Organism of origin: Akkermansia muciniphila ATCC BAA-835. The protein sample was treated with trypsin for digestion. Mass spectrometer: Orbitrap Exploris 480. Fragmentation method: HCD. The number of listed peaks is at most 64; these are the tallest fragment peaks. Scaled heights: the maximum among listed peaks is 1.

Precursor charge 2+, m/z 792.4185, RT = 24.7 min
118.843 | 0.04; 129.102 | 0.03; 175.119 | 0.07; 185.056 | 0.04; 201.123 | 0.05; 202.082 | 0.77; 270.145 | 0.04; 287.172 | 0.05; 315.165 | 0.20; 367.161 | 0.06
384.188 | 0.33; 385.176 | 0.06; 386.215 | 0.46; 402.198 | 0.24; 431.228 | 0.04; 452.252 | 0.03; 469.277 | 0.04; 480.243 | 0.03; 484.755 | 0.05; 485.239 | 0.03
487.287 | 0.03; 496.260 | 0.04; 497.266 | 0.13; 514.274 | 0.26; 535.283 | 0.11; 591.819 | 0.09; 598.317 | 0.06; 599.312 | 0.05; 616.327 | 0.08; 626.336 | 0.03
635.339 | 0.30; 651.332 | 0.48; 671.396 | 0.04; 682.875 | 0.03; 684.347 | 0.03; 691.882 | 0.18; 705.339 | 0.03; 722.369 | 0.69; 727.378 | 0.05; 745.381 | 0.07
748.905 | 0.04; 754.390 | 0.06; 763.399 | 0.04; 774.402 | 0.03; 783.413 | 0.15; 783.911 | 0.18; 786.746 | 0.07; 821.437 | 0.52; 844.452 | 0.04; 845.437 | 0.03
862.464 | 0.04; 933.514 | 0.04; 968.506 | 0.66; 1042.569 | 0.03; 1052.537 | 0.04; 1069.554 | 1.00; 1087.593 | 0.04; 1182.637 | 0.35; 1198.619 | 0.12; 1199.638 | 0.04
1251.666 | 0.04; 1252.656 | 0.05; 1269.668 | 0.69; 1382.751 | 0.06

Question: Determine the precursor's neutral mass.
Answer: Computed: 1582.822 Da. Method: (m/z − 1.00728) × 2.

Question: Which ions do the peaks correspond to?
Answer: 1069.554: y9; 202.082: b2; 722.369: y6; 1269.668: y11; 968.506: y8; 821.437: y7; 651.332: y5; 386.215: y3; 1182.637: y10; 384.188: b4-H2O; 635.339: y11++; 514.274: y4; 402.198: b4; 315.165: b3; 691.882: y12++; 783.911: parent-NH3++; 783.413: parent-H2O++; 1198.619: b11; 535.283: y9++; 591.819: y10++; 616.327: b6; 745.381: b7-H2O; 175.119: y1; 1382.751: y12; 385.176: b4-NH3; 598.317: b6-H2O; 201.123: int. IS; 484.755: y8++; 287.172: a3; 748.905: y13++; 862.464: b8; 1251.666: y11-H2O; 496.260: y4-H2O; 185.056: b2-NH3; 763.399: b7; 844.452: b8-H2O; 626.336: y11-H2O++; 682.875: y12-H2O++; 845.437: b8-NH3; 705.339: y6-NH3

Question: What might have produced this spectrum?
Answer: SNISLTFVAHQPNR
Conf.: 99%
Other contenders: none